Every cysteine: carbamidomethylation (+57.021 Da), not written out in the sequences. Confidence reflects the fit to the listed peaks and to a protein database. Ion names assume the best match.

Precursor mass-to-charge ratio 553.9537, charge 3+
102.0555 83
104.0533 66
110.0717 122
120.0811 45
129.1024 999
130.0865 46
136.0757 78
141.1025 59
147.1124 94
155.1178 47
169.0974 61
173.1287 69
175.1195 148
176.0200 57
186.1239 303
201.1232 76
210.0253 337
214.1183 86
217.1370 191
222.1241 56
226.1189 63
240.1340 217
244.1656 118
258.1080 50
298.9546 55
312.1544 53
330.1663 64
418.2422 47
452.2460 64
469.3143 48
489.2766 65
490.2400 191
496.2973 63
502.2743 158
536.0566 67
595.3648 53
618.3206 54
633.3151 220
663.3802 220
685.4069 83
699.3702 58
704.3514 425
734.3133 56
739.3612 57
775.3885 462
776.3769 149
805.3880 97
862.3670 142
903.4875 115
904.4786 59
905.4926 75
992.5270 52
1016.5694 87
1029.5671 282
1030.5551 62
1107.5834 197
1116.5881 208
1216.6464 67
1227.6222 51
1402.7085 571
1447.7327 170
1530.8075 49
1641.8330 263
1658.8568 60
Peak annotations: 102.0555 -> a1+, 104.0533 -> Imm-M, 175.1195 -> y1+, 240.1340 -> b2-H2O+, 258.1080 -> int GEA, 452.2460 -> y8++, 502.2743 -> y4+, 633.3151 -> y5+, 704.3514 -> y6+, 739.3612 -> b7-H2O+, 775.3885 -> y7+, 903.4875 -> y8+, 1016.5694 -> y9+, 1216.6464 -> y11+, 1402.7085 -> y13+, 1530.8075 -> y14+
Sequence: EKGEAELKAAMAQQR (99%)
PTMs: none; Monoisotopic mass: 1658.8410 Da; Mass error: -1.0 ppm; Cleavages seen: 10 of 14; Protein's organism: Acanthamoeba castellanii; Observed mass: 1658.839 Da; Order not fixed by the main ion series: G3-E4, A5-E6, A12-Q14

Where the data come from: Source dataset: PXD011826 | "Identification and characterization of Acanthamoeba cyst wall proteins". Organism(s): Acanthamoeba castellanii str. Neff. Cysts bead-beaten, cyst walls purified on Percoll gradient and membrane filtration, reduced, alkylated, trypsin or chymotrypsin digestion; C18 nanoUPLC, 2-40% ACN gradient 40 or 90 min, Q Exactive or Q Exactive HF, data-dependent. Conditions of this sample: strain: Neff; material: purified mature cyst walls. The digest was prepared with trypsin.